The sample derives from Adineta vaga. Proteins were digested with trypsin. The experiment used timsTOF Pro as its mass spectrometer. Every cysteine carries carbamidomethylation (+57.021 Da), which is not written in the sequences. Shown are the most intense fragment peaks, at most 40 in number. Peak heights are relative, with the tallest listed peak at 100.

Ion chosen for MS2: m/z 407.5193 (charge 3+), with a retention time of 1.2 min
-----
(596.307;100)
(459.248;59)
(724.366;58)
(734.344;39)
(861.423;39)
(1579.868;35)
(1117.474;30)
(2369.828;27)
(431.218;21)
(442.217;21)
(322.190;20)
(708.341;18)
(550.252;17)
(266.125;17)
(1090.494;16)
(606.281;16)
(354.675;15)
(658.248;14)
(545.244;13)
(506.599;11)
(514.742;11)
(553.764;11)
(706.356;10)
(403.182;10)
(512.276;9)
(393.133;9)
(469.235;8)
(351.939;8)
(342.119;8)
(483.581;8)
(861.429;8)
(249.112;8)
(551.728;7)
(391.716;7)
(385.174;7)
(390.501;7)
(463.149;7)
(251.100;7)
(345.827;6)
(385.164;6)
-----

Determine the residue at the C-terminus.
R (arginine).

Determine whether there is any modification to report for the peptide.
The answer is no.

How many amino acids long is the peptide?
A total of 9 residues.

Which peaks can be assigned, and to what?
322.190,y2+
459.248,y3+
596.307,y4+
724.366,y5+
861.423,y6+
431.218,y6++
553.764,y8++
442.217,y3-NH3+
545.244,y8-NH3++
342.119,b3-H2O+
266.125,int HQ
403.182,int HQH
550.252,int QHHF

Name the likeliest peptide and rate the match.
NNMHQHHFR
Confidence in the match: confident

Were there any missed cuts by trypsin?
There are none.

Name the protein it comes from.
Proline dehydrogenase 1, mitochondrial (XAT740_LOCUS30143, A0A815F7N8, Adineta ricciae), residues 374 to 382 (shared; other genes: 2).

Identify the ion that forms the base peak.
At m/z 596.307: y4+, corresponding to the last 4 residues (HHFR), charge 1+.

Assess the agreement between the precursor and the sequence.
The computed m/z is 407.5212; the error is therefore -4.6 ppm.